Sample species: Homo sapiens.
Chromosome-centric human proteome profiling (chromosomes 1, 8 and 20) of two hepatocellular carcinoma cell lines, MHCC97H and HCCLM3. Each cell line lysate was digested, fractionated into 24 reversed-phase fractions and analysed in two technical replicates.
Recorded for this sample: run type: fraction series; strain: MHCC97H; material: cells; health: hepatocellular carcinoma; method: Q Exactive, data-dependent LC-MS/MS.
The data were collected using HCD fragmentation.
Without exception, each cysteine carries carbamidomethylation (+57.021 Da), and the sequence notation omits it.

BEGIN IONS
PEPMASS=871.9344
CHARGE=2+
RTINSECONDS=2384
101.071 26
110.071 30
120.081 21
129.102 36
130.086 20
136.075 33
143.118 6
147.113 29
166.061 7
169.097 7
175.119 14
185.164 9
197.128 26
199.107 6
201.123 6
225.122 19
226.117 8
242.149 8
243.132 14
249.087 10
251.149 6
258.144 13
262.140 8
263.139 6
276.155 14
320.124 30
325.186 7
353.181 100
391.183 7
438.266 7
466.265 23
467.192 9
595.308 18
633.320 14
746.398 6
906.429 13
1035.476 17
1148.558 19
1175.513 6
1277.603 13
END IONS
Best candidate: (-17.03)-QIQLELECINKDEK
Posterior probability: 99%
Modifications: cyclisation to pyroglutamate on the N-terminus
Molecular formula: C74H123N19O27S
Precursor mass error: -0.8 ppm
Explained intensity: 66%
Backbone bonds with an ion: 11 of 13
Species: Homo sapiens
Neutral mass: 1741.854 Da
Peak labels: Imm-Q (101.071); y1-H2O (129.102); y1-NH3 (130.086); y1 (147.113); a2 (197.128); b2 (225.122); internal-IQ (242.149); internal-LE (243.132); y2-H2O (258.144); y2 (276.155); a3 (325.186); b3 (353.181); y3 (391.183); b4 (466.265); b5 (595.308); y5 (633.320); y6 (746.398); y7 (906.429); y8 (1035.476); y9 (1148.558); y10 (1277.603)